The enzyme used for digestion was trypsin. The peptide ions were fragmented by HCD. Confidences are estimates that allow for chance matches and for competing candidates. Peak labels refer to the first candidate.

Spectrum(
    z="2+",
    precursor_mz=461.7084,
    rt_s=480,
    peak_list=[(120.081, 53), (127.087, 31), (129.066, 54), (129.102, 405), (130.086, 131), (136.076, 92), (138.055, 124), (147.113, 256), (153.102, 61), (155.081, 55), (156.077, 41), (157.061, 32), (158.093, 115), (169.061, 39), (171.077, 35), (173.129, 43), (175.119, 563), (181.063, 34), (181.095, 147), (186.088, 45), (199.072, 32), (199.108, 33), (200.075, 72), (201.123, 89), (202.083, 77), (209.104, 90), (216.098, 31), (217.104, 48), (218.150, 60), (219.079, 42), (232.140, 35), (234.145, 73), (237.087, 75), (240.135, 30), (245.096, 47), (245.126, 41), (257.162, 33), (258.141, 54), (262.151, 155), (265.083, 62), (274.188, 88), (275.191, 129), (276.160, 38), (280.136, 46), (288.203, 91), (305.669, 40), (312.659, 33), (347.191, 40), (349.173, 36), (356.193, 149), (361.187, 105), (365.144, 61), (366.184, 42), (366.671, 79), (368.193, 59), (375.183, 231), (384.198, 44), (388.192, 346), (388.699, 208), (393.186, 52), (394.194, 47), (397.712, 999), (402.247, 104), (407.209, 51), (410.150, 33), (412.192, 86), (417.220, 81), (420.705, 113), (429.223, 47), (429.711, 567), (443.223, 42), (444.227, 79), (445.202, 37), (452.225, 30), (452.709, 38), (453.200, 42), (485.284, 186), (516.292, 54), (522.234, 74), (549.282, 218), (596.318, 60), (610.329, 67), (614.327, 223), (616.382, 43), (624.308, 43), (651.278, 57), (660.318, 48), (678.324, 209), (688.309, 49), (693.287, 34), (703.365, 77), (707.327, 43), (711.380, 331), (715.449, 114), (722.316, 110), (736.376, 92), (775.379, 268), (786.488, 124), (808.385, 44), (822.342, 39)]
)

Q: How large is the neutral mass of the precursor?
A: M = (m/z − 1.00728) × 2 = 921.402 Da.

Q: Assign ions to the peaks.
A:
* 175.119 = y(1) +R
* 288.203 = y(2) +I
* 402.247 = y(3) +N
* 549.282 = y(4) +M[Oxidation]
* 678.324 = y(5) +E
* 775.379 = y(6) +P
* 388.192 = y(6)(2+)
* 245.096 = b(2) +M[Oxidation]P
* 158.093 = y(1)-NH3
* 485.284 = y(4)-CH4SO
* 614.327 = y(5)-CH4SO
* 660.318 = y(5)-H2O
* 711.380 = y(6)-CH4SO
* 356.193 = y(6)-CH4SO(2+)
* 217.104 = a(2)
* 429.711 = prec-CH4SO(2+)
* 452.709 = prec-H2O(2+)
* 453.200 = prec-NH3(2+)

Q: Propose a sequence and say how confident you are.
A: {"M[Oxidation]PEM[Oxidation]NIR": 0.99}

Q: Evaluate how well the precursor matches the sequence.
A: theoretical_mz=461.7097; error=-2.8 ppm.

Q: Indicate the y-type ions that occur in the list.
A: y1, y2, y3, y4, y5 and y6.